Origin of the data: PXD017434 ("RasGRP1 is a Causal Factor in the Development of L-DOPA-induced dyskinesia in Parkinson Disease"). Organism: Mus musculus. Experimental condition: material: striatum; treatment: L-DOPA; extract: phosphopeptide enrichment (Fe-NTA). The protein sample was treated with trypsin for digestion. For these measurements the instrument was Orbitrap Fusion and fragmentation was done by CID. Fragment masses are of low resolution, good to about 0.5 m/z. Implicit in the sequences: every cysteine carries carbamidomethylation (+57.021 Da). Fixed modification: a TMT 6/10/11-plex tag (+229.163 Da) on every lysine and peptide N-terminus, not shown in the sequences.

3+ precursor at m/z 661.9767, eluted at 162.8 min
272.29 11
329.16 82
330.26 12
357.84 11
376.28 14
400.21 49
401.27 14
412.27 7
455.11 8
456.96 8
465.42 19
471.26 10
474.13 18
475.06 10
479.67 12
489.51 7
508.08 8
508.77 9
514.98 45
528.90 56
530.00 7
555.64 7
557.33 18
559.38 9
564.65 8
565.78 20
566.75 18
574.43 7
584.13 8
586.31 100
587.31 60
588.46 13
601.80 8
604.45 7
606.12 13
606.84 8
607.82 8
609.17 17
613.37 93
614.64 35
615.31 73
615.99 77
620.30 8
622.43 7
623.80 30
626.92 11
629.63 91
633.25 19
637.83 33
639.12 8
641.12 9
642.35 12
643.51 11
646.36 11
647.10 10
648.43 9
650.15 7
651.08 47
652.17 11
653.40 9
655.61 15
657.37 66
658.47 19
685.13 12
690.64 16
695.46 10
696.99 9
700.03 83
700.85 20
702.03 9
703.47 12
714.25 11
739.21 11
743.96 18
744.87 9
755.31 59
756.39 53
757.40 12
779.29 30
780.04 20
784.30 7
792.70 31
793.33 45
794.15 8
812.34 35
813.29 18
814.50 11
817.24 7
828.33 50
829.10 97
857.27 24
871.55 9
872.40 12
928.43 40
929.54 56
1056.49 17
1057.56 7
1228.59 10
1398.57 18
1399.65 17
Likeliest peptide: SAT[Phospho]GEGPFGDVAWAGPR [low, 55%] / S[Phospho]ATGEGPFGDVAWAGPR [low, 40%]
Precursor neutral mass: 1982.908 Da
Peak identities for the leading candidate:
mz,ion
272.29,y(2)+
329.16,y(3)+
400.21,y(4)+
401.27,y(4)+ isotope
471.26,b(3)-H3PO4+
479.67,b(8)-H3PO4++
508.08,b(9)-H3PO4++
528.90,b(8)++
557.33,b(9)++
565.78,b(10)-H3PO4++
586.31,y(5)+
614.64,b(10)++
629.63,prec-H3PO4+++
651.08,b(12)-H3PO4++
657.37,y(6)+
658.47,y(6)+ isotope
700.03,b(12)++
714.25,b(6)-H3PO4+
743.96,b(13)-H3PO4++
755.31,b(5)+
756.39,y(7)+
757.40,y(7)+ isotope
779.29,b(14)-H3PO4++
793.33,b(13)++
812.34,b(6)+
813.29,b(6)+ isotope
828.33,b(14)++
871.55,y(8)+
928.43,y(9)+
1056.49,b(8)+
1057.56,b(8)+ isotope
1228.59,b(10)+
1398.57,b(12)+
1399.65,b(12)+ isotope